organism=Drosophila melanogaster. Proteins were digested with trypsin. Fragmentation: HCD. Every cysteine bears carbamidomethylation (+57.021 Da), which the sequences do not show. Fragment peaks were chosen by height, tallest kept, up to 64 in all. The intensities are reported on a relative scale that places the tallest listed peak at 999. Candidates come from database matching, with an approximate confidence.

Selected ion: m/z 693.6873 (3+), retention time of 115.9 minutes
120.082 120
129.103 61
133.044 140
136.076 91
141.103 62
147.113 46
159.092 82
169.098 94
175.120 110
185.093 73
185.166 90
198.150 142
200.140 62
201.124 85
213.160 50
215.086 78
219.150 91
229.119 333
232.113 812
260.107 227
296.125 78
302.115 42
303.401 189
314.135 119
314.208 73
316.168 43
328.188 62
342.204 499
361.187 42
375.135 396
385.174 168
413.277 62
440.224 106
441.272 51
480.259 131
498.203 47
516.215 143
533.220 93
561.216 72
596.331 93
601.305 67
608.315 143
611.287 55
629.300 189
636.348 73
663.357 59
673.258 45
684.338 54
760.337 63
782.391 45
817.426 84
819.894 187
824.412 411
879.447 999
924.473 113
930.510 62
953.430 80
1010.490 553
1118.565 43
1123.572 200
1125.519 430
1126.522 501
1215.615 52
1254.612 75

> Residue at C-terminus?
R (arginine).

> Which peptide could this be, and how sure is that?
IDIVPSEAMLMPGEHGQVR
Conf.: 99%

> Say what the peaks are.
{"175.120": "y1", "596.331": "y5", "782.391": "y7", "879.447": "y8", "440.224": "y8^2", "1010.490": "y9", "1123.572": "y10", "1254.612": "y11", "819.894": "y15^2", "229.119": "b2", "342.204": "b3", "441.272": "b4", "201.124": "a2", "314.208": "a3", "413.277": "a4", "296.125": "int. PSE-18", "314.135": "int. PSE", "316.168": "int. AML", "328.188": "int. DIV", "385.174": "int. PSEA", "516.215": "int. PSEAM", "629.300": "int. PSEAML"}
Probably mixed in: CVDWMGGVGFTR/2 at m/z 692.81, with b2 260.107, b3 375.135, y4 480.259, b4 561.216, y6 636.348, y8 824.412, y10 1125.519